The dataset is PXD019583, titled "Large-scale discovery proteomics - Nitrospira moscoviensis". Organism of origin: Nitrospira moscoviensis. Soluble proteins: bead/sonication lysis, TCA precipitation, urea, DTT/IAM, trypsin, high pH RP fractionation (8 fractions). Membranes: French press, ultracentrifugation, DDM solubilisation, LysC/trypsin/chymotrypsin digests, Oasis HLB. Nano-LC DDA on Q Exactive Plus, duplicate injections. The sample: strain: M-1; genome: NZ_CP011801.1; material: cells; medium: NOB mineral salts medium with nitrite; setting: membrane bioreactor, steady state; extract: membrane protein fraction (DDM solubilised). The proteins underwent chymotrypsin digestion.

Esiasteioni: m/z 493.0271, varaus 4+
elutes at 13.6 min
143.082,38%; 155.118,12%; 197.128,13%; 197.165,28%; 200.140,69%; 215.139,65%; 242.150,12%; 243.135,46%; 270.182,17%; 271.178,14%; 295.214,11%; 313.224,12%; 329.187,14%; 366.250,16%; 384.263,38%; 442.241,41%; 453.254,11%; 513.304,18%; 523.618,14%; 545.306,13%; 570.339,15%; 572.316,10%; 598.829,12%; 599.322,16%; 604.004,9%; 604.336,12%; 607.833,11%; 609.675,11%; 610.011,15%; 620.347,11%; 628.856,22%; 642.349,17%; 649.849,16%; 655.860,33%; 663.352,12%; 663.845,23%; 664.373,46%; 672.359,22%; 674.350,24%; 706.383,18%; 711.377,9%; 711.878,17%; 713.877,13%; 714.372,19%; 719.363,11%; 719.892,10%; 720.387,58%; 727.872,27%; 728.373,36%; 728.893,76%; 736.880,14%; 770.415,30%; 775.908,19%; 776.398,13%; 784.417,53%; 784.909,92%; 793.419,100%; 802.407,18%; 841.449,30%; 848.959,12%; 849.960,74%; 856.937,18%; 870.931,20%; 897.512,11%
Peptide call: AAKLEEAARVKQEREQL [0.99]
Modifications: none
Mass error: +2.1 ppm
Share of listed intensity explained: 59%
Bonds covered: 10 of 16
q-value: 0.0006
Protein: OmpA-like domain-containing protein (NITMOv2_2507, A0A0K2GD97)
Protein's organism: Nitrospira moscoviensis
Order not shown by the fragments: R9-K11, R14-L17
Peak assignments:
143.082,38% [b2]; 155.118,12% [?]; 197.128,13% [?]; 197.165,28% [?]; 200.140,69% [int AK]; 215.139,65% [?]; 242.150,12% [y2-H2O]; 243.135,46% [y2-NH3]; 270.182,17% [?]; 271.178,14% [b3]; 295.214,11% [?]; 313.224,12% [int AKL]; 329.187,14% [?]; 366.250,16% [b4-H2O]; 384.263,38% [b4]; 442.241,41% [?]; 453.254,11% [?]; 513.304,18% [b5]; 523.618,14% [?]; 545.306,13% [y4]; 570.339,15% [?]; 572.316,10% [?]; 598.829,12% [?]; 599.322,16% [?]; 604.004,9% [?]; 604.336,12% [?]; 607.833,11% [?]; 609.675,11% [y15^3+]; 610.011,15% [y15^3+ isotope]; 620.347,11% [y10-NH3^2+]; 628.856,22% [y10^2+]; 642.349,17% [b6]; 649.849,16% [?]; 655.860,33% [y11-NH3^2+]; 663.352,12% [?]; 663.845,23% [?]; 664.373,46% [y11^2+]; 672.359,22% [?]; 674.350,24% [y5]; 706.383,18% [?]; 711.377,9% [?]; 711.878,17% [?]; 713.877,13% [?]; 714.372,19% [?]; 719.363,11% [?]; 719.892,10% [y12-H2O^2+]; 720.387,58% [y12-NH3^2+]; 727.872,27% [?]; 728.373,36% [?]; 728.893,76% [y12^2+]; 736.880,14% [?]; 770.415,30% [?]; 775.908,19% [?]; 776.398,13% [?]; 784.417,53% [b8]; 784.909,92% [y13-NH3^2+]; 793.419,100% [y13^2+]; 802.407,18% [y6]; 841.449,30% [y14-NH3^2+]; 848.959,12% [?]; 849.960,74% [y14^2+]; 856.937,18% [?]; 870.931,20% [?]; 897.512,11% [?]